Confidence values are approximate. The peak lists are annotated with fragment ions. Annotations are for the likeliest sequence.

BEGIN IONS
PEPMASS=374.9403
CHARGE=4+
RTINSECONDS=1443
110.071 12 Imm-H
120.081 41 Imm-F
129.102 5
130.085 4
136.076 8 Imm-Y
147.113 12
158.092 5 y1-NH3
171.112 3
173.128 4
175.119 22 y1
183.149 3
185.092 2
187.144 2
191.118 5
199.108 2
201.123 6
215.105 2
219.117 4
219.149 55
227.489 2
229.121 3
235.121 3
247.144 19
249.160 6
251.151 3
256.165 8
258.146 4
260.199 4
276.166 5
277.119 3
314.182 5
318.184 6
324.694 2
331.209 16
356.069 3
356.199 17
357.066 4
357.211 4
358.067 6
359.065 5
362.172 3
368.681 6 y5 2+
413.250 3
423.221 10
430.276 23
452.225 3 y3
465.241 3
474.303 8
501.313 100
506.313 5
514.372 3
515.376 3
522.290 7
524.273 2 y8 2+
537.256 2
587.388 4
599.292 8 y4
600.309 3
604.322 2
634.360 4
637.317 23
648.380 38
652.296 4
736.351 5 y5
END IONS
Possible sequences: {"NPHTPTIHFNYR": "highly likely, 90%"}
Modifications: none
Chemical formula: C68H97N21O18
Calculated mass: 1495.7320 Da
Mass error: +0.0 ppm
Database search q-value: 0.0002
Taxon: Bos taurus
Stretches of unproven order: N1-T4, P5-I7, N10-Y11
Probably mixed in: VFAVGVR/2 at m/z 374.23, with b2 = 247.144 | b3 = 318.184 | y3 = 331.209 | y4 = 430.276 | y5 = 501.313 | y6 = 648.380

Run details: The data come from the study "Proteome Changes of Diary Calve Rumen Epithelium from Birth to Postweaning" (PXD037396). Sample source (organism): Bos taurus. The sample: strain: Holstein; material: rumen epithelium. Protein cleavage by trypsin. For these measurements the instrument was Q Exactive HF and fragmentation was done by HCD.